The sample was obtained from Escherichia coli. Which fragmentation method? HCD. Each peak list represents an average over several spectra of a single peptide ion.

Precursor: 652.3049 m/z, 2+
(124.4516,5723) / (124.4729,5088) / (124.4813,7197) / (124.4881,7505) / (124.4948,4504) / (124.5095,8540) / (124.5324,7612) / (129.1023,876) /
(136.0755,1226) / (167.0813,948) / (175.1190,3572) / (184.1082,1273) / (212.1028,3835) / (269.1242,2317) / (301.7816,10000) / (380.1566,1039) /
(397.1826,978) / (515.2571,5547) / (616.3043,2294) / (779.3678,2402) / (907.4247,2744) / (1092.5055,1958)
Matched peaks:
mz,ion
175.1190,y1 +R
515.2571,y4 +PQD
616.3043,y5 +T
779.3678,y6 +Y
907.4247,y7 +Q
1092.5055,y9 +GQ
212.1028,b2 +PN
269.1242,b3 +G
397.1826,b4 +Q
380.1566,b4-NH3
184.1082,a2
136.0755,immonium Y
Proposed peptide: PNGQQYTPQDR
Match probability: 99%
Close rivals: none
Modified residues: none
Calculated mass: 1302.5953 Da
Taxon: Escherichia coli
Order taken from the database: P1-N2, P8-D10